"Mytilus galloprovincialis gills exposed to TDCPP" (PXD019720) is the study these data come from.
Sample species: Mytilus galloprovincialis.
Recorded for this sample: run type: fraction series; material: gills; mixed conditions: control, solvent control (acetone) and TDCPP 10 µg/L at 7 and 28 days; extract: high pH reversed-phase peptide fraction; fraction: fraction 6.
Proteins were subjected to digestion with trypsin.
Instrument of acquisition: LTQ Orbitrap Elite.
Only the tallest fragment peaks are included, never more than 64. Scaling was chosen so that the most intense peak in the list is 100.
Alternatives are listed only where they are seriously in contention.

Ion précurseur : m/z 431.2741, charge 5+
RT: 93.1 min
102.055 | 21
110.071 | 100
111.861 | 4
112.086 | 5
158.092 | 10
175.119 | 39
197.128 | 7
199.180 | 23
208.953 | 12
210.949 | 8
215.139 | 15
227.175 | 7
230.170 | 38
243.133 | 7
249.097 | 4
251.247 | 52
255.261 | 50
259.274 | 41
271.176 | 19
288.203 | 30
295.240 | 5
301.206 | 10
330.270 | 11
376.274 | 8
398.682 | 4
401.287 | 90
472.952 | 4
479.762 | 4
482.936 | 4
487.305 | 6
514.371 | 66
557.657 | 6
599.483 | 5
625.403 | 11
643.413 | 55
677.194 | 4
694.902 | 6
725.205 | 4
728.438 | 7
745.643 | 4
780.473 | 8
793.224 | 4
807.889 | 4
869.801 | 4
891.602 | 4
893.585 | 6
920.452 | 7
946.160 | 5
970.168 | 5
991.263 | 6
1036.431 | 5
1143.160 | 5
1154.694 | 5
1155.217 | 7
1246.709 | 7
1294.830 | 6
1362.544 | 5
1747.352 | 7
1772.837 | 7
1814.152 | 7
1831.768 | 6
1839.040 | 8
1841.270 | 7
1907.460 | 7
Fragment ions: y1 at 175.12 | y2 at 288.20 | y3 at 401.29 | y4 at 514.37 | y5 at 643.41 | y6 at 780.47 | b1 at 301.21 | y1-NH3 at 158.09 | y2-NH3 at 271.18 | y5-H2O at 625.40 | int IL-CO at 199.18 | int EI-CO at 215.14 | int IL at 227.18 | int EI at 243.13 | int K(tmt)E at 487.31 | Imm-E at 102.06 | Imm-H at 110.07 | Imm-R-NH3 at 112.09 | cleaved tag at 230.17
Peptide matches:
1. (tmt)-ALK(tmt)DK(tmt)EHEILLR [99%]
Mods: a TMT 6/10/11-plex tag on the N-terminus, a TMT 6/10/11-plex tag on K3 and a TMT 6/10/11-plex tag on K5
Precursor error: -0.3 ppm
Bonds covered: 7 of 11
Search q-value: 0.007
From protein: Uncharacterized protein (MGAL_10B085154, A0A8B6C705)
Protein positions: 46-57
Taxon: Mytilus galloprovincialis
Residues whose order the peaks leave open: L2-E6